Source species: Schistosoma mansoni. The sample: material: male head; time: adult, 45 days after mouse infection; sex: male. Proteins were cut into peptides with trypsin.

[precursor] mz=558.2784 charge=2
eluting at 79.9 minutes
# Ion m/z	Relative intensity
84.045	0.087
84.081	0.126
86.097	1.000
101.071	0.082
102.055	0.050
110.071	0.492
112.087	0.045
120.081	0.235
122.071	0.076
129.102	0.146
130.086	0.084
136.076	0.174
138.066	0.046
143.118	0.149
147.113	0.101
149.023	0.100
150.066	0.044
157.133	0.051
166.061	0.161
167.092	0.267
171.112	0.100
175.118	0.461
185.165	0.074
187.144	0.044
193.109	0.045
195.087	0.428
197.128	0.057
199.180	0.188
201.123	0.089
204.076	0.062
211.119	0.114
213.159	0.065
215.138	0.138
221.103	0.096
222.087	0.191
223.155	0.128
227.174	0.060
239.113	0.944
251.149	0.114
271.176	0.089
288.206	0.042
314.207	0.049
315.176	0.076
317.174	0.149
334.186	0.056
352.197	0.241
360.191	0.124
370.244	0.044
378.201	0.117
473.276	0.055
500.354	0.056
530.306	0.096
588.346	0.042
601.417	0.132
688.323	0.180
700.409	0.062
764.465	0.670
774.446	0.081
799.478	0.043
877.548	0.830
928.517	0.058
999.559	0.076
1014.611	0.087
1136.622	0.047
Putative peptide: GIAWPSDVDR
Certainty: fairly high, 90%
Modified residues: none
Monoisotopic mass: 1114.5407 Da
Explained intensity: 19%
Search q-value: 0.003
Measured neutral mass: 1114.542 Da
What each peak is: 86.10: imm. L/I, 112.09: imm. R-NH3, 143.12: a2, 171.11: b2, 175.12: y1, 688.32: y6
Likely co-fragmented peptide: THLYTLVLR (2+, m/z 558.33): 239.11: b2, 288.21: y2, 352.20: b3, 500.35: y4, 764.47: y6, 877.55: y7, 1014.61: y8